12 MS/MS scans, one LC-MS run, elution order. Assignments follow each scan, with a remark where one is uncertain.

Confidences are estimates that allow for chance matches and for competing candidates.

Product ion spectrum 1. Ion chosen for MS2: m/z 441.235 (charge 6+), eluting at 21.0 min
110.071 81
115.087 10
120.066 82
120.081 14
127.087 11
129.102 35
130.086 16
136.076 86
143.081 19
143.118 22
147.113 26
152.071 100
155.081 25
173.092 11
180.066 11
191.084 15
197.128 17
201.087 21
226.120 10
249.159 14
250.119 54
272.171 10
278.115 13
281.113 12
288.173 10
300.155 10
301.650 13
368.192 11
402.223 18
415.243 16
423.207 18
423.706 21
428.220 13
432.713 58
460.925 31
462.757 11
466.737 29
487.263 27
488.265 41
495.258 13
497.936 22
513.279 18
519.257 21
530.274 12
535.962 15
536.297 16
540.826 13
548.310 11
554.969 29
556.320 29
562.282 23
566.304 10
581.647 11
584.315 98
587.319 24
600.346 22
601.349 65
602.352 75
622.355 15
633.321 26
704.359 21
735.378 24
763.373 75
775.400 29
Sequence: HFHAHGPVPGPQHYTLGRPGRAPR [highly likely]
Calculated monoisotopic mass: 2641.3639 Da; Measured neutral mass: 2641.366 Da
Interpreted peaks: 110.071 is immonium H | 120.081 is immonium F | 136.076 is immonium Y | 272.171 is y2 | 415.243 is y11+++ | 460.925 is y12+++ | 519.257 is b10++ | 535.962 is y14+++ | 536.297 is y14+++ 13C | 540.826 is y10++ | 554.969 is y15+++ | 587.319 is y16+++ | 622.355 is y11++

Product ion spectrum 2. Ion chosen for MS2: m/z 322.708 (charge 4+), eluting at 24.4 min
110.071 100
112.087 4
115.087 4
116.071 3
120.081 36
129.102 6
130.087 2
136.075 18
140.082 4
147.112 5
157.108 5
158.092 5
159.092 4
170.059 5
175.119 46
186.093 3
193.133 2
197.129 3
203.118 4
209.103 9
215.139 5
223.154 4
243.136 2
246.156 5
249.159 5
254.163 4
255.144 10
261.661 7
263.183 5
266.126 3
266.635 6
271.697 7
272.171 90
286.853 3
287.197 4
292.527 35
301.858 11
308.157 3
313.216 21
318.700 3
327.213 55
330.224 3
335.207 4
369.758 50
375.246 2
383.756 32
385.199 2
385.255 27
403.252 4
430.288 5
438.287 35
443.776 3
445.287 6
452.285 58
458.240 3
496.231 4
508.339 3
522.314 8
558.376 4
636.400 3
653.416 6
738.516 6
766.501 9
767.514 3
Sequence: RRLVQIHIPR [almost certain]
Calculated monoisotopic mass: 1286.8048 Da; Measured neutral mass: 1286.803 Da
Interpreted peaks: 110.071 is immonium H | 112.087 is immonium R-NH3 | 157.108 is b2++ | 158.092 is y1-NH3 | 175.119 is y1 | 193.133 is y3++ | 254.163 is y2-H2O | 255.144 is y2-NH3 | 261.661 is y4++ | 263.183 is b4++ | 272.171 is y2 | 301.858 is b7+++ | 318.700 is b5-NH3++ | 327.213 is b5++ | 375.246 is b6-NH3++ | 383.756 is b6++ | 385.255 is y3 | 443.776 is b7-NH3++ | 452.285 is b7++ | 508.339 is b4-NH3 | 522.314 is y4 | 653.416 is b5 | 766.501 is b6

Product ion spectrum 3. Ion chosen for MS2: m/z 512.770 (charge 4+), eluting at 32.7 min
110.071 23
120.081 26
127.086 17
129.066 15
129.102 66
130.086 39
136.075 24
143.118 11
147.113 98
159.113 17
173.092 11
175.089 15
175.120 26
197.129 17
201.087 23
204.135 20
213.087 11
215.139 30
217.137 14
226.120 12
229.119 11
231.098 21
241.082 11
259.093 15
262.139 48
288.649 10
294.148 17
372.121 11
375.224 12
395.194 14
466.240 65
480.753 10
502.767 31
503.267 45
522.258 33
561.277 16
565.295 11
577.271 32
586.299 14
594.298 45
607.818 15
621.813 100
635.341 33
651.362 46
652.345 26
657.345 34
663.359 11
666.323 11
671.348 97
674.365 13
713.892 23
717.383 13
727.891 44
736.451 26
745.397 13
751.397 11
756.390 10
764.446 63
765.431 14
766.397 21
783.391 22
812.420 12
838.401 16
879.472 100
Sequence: NRVESAAQRTEVLQGFSR [highly likely]
Calculated monoisotopic mass: 2047.0559 Da; Measured neutral mass: 2047.051 Da
Interpreted peaks: 120.081 is immonium F | 175.120 is y1 | 288.649 is y5-H2O++ | 466.240 is y4 | 577.271 is y5-NH3 | 586.299 is b5 | 594.298 is y5 | 621.813 is b11++ | 652.345 is y11-NH3++ | 671.348 is b12++ | 727.891 is b13++ | 766.397 is y14-H2O++

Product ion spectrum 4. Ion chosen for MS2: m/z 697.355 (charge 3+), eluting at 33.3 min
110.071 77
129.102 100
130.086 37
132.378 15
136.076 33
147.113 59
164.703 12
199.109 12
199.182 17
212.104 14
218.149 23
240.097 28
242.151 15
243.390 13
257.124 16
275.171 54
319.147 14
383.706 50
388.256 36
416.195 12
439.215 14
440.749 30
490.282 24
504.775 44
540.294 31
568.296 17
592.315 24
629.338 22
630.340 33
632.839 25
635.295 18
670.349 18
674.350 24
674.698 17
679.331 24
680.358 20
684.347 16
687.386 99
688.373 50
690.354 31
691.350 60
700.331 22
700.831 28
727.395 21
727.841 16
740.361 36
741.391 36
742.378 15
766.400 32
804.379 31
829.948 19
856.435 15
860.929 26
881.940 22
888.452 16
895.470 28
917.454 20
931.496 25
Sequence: QQLLQEQQLREQEEYK [highly likely]
Calculated monoisotopic mass: 2089.0440 Da; Measured neutral mass: 2089.043 Da
Interpreted peaks: 129.102 is y1-H2O | 130.086 is y1-NH3 | 136.076 is immonium Y | 147.113 is y1 | 240.097 is b2-NH3 | 257.124 is b2 | 439.215 is y3 | 691.350 is p-H2O+++ | 740.361 is y11++ | 804.379 is y12++ | 860.929 is y13++ | 881.940 is b14-H2O++ | 917.454 is y14++

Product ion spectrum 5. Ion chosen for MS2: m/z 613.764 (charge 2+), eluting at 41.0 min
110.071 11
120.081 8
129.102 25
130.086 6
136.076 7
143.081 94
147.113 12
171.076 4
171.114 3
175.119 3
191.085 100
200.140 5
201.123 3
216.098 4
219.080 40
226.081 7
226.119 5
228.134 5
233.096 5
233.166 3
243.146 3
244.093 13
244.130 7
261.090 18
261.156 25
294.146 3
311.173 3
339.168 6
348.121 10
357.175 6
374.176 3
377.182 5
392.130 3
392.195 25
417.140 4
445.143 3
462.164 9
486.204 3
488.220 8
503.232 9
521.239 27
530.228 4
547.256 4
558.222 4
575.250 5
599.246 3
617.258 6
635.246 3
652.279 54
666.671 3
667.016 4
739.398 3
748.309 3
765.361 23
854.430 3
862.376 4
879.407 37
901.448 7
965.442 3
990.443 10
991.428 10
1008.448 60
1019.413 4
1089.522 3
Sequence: SMENIMEMNK [almost certain]
Calculated monoisotopic mass: 1225.5141 Da; Measured neutral mass: 1225.513 Da
Interpreted peaks: 129.102 is y1-H2O | 130.086 is y1-NH3 | 147.113 is y1 | 191.085 is a2 | 200.140 is internal NI-CO | 216.098 is internal EN-CO | 219.080 is b2 | 226.081 is internal EN-H2O | 228.134 is internal NI | 233.096 is internal ME-CO | 243.146 is y2-H2O | 244.093 is internal EN | 244.130 is y2-NH3 | 261.090 is internal ME | 261.156 is y2 | 339.168 is internal ENI-H2O | 348.121 is b3 | 357.175 is internal ENI | 374.176 is y6-H2O++ | 392.130 is internal MEM | 392.195 is y3 | 445.143 is b4-NH3 | 462.164 is b4 | 488.220 is internal MENI | 503.232 is y4-H2O | 521.239 is y4 | 547.256 is a5 | 558.222 is b5-NH3 | 575.250 is b5 | 652.279 is y5 | 765.361 is y6 | 862.376 is y7-NH3 | 879.407 is y7 | 990.443 is y8-H2O | 991.428 is y8-NH3 | 1008.448 is y8

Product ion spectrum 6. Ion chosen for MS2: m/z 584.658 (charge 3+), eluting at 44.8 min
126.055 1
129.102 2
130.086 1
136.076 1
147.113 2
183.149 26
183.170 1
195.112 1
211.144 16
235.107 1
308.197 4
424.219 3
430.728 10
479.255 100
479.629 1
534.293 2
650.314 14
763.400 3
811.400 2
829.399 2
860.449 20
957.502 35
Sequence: KKVNPDLPIATEPSSR [about even]
Measured neutral mass: 1750.952 Da
Interpreted peaks: 129.102 is b2++ | 183.149 is internal LP-CO | 211.144 is internal LP | 430.728 is y8++ | 479.255 is y9++ | 860.449 is y8 | 957.502 is y9

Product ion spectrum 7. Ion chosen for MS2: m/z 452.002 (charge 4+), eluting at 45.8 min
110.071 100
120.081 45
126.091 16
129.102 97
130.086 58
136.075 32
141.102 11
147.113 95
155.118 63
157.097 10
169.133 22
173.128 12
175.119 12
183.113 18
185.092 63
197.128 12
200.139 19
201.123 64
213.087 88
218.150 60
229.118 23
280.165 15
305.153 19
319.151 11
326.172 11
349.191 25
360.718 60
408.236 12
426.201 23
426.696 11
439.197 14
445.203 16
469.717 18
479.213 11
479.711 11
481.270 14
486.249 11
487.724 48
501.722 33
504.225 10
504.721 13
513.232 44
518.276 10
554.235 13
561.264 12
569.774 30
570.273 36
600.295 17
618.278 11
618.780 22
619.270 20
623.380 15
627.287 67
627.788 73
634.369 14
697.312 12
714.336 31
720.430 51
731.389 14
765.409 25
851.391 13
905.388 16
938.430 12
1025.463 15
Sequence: IRTM(ox)VNLPVMSPFRK [highly likely]
Calculated monoisotopic mass: 1803.9852 Da; Measured neutral mass: 1803.979 Da
Interpreted peaks: 120.081 is immonium F | 129.102 is y1-H2O | 130.086 is y1-NH3 | 147.113 is y1 | 481.270 is y8++ | 518.276 is b4 | 634.369 is y5 | 731.389 is b6 | 765.409 is y6

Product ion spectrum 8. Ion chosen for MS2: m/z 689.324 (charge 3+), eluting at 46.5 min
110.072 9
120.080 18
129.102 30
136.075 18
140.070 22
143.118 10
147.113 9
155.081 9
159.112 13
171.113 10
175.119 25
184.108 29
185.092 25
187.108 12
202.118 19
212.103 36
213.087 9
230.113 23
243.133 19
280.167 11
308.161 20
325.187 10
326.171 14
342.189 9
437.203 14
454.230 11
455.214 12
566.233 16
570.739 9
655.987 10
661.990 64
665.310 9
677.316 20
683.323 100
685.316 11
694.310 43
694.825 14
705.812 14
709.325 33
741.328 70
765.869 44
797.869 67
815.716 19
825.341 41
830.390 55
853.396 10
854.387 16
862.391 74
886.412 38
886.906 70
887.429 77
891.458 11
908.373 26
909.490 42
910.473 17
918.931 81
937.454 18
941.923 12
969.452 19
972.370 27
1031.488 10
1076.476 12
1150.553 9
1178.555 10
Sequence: QTLELARNPAM(ox)MQEMMR [more likely than not]; else QTLEIARNPAM(ox)MQEMMR [less likely]
Leucine and isoleucine cannot be told apart here.
Measured neutral mass: 2064.950 Da
Interpreted peaks (best match): 175.119 is y1 | 202.118 is a2 | 212.103 is b2-H2O | 213.087 is b2-NH3 | 230.113 is b2 | 243.133 is internal LE | 325.187 is b3-H2O | 326.171 is b3-NH3 | 342.189 is internal ARN | 437.203 is y3 | 454.230 is b4-H2O | 455.214 is b4-NH3 | 566.233 is y4 | 570.739 is y9++ | 683.323 is p-H2O+++ | 694.310 is y5 | 705.812 is y11++ | 709.325 is y12-CH4SO++ | 741.328 is y12++ | 765.869 is y13-CH4SO++ | 797.869 is y13++ | 825.341 is y6 | 830.390 is y14-CH4SO++ | 853.396 is y14-H2O++ | 862.391 is y14++ | 908.373 is y7-CH4SO | 909.490 is b8-NH3 | 918.931 is y15++ | 937.454 is y16-CH4SO++ | 969.452 is y16++ | 972.370 is y7

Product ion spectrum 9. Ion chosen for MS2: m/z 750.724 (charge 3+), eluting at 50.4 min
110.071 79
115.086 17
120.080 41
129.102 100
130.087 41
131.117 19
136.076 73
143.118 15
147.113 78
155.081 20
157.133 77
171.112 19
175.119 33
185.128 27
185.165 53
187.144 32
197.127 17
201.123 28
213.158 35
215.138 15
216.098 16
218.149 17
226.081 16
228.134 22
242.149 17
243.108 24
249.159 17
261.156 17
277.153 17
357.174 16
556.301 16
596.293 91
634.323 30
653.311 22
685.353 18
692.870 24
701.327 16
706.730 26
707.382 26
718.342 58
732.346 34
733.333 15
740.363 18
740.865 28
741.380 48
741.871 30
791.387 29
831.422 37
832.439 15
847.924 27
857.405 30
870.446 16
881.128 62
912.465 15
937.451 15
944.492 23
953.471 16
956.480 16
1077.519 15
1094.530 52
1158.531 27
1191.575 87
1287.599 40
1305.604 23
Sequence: ITNQVIYLNPPIEEC(cam)RYK [highly likely]
Calculated monoisotopic mass: 2249.1514 Da; Measured neutral mass: 2249.150 Da
Interpreted peaks: 129.102 is y1-H2O | 130.087 is y1-NH3 | 136.076 is immonium Y | 147.113 is y1 | 187.144 is a2 | 197.127 is b2-H2O | 215.138 is b2 | 556.301 is b5 | 596.293 is y9++ | 653.311 is y10++ | 791.387 is y12++ | 832.439 is b7 | 847.924 is y13++ | 1077.519 is y8-NH3 | 1094.530 is y8 | 1191.575 is y9 | 1287.599 is y10-H2O | 1305.604 is y10

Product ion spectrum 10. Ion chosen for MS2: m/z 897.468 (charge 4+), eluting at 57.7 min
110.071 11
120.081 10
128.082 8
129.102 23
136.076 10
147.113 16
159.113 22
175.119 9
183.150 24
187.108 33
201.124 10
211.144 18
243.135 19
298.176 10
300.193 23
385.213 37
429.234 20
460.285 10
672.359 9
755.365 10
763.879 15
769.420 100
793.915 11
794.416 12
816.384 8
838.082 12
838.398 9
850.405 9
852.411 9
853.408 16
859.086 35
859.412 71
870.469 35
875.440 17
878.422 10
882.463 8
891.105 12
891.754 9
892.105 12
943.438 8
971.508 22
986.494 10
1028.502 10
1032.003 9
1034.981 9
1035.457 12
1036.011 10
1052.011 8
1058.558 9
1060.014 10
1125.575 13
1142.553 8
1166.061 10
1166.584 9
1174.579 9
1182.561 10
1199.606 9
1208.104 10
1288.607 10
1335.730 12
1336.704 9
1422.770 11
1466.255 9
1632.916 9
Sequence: SVIEPLPVTPTRDVATSPISPTENNTTPPDALTR [highly likely]
Calculated monoisotopic mass: 3585.8526 Da; Measured neutral mass: 3585.843 Da
Interpreted peaks: 159.113 is a2 | 175.119 is y1 | 187.108 is b2 | 298.176 is internal PVT | 300.193 is b3 | 385.213 is y7++ | 429.234 is b4 | 460.285 is y4 | 672.359 is y6 | 755.365 is y14-NH3++ | 763.879 is y14++ | 769.420 is y7 | 870.469 is y8 | 882.463 is b17++ | 971.508 is y9 | 1182.561 is y11-NH3 | 1199.606 is y11 | 1466.255 is y28-NH3++

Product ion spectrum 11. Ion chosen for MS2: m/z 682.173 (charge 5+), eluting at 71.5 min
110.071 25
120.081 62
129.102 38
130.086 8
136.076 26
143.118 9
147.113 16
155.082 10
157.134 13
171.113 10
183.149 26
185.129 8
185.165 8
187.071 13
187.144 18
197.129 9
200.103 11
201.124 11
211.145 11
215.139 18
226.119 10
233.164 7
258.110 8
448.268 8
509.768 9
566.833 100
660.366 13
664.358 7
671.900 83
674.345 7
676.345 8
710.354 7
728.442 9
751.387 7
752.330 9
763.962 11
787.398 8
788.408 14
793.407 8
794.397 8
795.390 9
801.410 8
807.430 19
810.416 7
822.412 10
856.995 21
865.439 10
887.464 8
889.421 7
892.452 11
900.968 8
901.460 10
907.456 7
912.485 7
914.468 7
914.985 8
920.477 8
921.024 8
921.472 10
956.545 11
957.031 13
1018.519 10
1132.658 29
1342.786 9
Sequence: LTFFNSTLNTSGLVAQGEALPIPGAHRPGLVTK [highly likely]
Calculated monoisotopic mass: 3405.8409 Da; Measured neutral mass: 3405.829 Da
Interpreted peaks: 110.071 is immonium H | 120.081 is immonium F | 129.102 is y1-H2O | 130.086 is y1-NH3 | 143.118 is internal GL-CO | 147.113 is y1 | 155.082 is internal PG | 157.134 is internal AL-CO | 171.113 is internal GL | 183.149 is internal LP-CO | 185.129 is internal AL | 187.071 is internal GE | 187.144 is a2 | 197.129 is b2-H2O | 200.103 is internal AQ | 201.124 is internal VT | 211.145 is internal LP | 215.139 is b2 | 226.119 is internal PGA | 258.110 is internal GEA | 448.268 is y13+++ | 566.833 is y11++ | 671.900 is y13++ | 710.354 is b6 | 728.442 is y14++ | 763.962 is y15++ | 856.995 is y17++ | 907.456 is b8-NH3 | 921.024 is y18++ | 956.545 is y19++ | 1132.658 is y11 | 1342.786 is y13

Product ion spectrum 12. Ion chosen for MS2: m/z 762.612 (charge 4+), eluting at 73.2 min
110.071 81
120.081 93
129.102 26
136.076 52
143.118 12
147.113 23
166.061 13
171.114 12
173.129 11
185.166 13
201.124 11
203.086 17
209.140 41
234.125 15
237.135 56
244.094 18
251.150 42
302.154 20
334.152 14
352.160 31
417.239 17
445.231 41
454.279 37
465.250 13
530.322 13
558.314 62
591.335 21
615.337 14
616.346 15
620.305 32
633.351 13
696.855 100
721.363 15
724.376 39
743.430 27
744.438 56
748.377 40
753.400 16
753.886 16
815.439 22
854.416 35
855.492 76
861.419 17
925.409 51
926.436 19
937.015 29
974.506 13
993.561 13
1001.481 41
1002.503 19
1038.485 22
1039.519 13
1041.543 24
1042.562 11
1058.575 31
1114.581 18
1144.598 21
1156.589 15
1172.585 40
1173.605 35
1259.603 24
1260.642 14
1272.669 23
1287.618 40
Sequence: GVFHGIENFINEASYMSILGM(ox)TPGFGDK [highly likely]
Calculated monoisotopic mass: 3046.4205 Da; Measured neutral mass: 3046.419 Da
Interpreted peaks: 110.071 is immonium H | 120.081 is immonium F | 129.102 is a2 | 136.076 is immonium Y | 147.113 is y1 | 620.305 is y6 | 721.363 is y7 | 854.416 is b8 | 925.409 is y9 | 1001.481 is b9 | 1038.485 is y10 | 1114.581 is b10

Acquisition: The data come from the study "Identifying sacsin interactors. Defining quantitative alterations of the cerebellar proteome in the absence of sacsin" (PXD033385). Organisms in this study: Homo sapiens and Mus musculus. Sample details: strain: C57BL/6; material: cerebellum; genotype: wild type; extract: whole tissue lysate (8 M urea); method: Orbitrap Exploris 480. Peptides were produced with trypsin as the protease. Ion dissociation was performed by HCD.